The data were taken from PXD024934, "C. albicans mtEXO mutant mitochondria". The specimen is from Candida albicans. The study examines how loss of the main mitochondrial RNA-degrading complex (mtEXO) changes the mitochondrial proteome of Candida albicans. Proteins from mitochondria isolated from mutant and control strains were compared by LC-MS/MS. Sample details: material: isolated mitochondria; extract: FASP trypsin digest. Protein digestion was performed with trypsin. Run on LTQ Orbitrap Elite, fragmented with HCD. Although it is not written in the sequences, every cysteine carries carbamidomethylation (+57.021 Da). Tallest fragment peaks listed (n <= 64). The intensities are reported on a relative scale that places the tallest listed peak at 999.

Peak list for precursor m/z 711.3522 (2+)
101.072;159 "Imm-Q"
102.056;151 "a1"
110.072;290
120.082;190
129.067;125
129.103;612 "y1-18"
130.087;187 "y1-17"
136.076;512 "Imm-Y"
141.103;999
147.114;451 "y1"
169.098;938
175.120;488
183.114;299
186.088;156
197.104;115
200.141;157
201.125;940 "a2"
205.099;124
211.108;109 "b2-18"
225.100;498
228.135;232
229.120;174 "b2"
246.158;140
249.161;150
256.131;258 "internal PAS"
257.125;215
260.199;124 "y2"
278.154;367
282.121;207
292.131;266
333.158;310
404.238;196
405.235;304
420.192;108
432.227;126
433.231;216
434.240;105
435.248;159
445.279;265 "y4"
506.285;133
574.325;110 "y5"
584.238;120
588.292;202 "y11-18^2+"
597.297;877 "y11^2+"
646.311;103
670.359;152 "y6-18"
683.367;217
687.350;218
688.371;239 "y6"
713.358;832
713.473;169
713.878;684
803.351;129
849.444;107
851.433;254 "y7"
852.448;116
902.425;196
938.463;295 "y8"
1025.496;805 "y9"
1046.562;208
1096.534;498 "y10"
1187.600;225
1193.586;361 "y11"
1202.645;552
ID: EVPASSYNEGQLK
Confidence: 99%
Chemical formula: C61H96N16O23 | Theoretical neutral mass: 1420.6834 Da | Mass error: +4.5 ppm | Explained intensity: 40% | From protein: Uncharacterized protein (CAALFM_C111200WA, A0A1D8PF42) | Species: Candida albicans